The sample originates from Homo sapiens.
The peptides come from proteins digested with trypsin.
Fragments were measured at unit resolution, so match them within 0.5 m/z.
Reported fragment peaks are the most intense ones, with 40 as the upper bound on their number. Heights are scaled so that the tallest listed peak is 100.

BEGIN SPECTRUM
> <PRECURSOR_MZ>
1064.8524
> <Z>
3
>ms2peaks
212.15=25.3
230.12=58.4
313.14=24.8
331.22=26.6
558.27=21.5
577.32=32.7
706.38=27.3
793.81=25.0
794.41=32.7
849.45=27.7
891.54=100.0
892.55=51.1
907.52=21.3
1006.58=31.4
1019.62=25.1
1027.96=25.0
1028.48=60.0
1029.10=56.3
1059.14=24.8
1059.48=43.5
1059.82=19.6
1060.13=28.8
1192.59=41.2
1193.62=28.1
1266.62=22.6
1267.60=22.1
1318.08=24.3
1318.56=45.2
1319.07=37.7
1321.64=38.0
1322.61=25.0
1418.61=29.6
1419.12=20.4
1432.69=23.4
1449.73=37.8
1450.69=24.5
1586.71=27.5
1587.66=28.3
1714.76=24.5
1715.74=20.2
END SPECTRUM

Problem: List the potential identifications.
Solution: KTQTVCNFTDGALVQHQEWDGKESTITR
How sure: 99%

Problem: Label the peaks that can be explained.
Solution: 891.54 y8, 1028.48 y18²⁺, 230.12 b2, 892.55 y8+i, 1318.56 y23²⁺, 1192.59 y10, 1321.64 y11, 1449.73 y12, 577.32 y5, 1006.58 y9, 1418.61 y25²⁺, 1587.66 y13+i, 1193.62 y10+i, 1586.71 y13, 706.38 y6, 331.22 b6²⁺, 212.15 b2-H2O, 1322.61 y11+i, 793.81 y13²⁺, 1059.14 prec-H2O³⁺, 1714.76 y14, 1450.69 y12+i, 1432.69 y12-NH3, 1266.62 b12 or y22²⁺, 558.27 b5, 907.52 y15²⁺, 1715.74 y14+i

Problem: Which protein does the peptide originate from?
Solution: Fatty acid-binding protein 5 (FABP5, Q01469), residues 82 to 109.

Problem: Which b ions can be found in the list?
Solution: b2, b5 and b6.